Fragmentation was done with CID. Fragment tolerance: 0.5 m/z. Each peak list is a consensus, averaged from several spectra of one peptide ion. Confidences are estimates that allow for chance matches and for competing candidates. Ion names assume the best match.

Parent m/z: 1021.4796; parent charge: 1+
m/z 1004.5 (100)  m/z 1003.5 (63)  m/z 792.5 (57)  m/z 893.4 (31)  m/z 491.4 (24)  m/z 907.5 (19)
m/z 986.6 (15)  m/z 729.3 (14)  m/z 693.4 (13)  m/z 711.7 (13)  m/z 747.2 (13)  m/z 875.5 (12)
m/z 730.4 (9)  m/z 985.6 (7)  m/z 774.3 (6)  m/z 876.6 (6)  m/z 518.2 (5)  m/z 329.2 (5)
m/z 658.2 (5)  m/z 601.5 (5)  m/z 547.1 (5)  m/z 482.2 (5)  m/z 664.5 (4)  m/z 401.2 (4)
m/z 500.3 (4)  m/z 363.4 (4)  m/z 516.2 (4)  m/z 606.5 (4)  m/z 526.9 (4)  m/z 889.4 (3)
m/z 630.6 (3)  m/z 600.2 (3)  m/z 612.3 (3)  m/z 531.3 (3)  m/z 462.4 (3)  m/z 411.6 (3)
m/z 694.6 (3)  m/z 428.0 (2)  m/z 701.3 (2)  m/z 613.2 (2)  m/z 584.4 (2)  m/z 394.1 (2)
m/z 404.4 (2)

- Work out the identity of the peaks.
  y4 = 491.4, y6 +SD = 693.4, y7 +V = 792.5, y8 +D = 907.5, b7 = 747.2, b8 +K = 875.5, b7-H2O = 729.3, precursor-H2O = 1003.5, precursor-NH3 = 1004.5, y6 M+1 = 694.6, b8 M+1 = 876.6

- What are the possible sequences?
  NDVSDSEKK
Chance of being right: 99%

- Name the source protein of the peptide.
  DNA protection during starvation protein (dps, P0ABT2), residues 19 to 27.

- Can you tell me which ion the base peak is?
  The peak at m/z 1004.5 comes from precursor-NH3, that is, the whole peptide after loss of ammonia.

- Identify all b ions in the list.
  b7 and b8.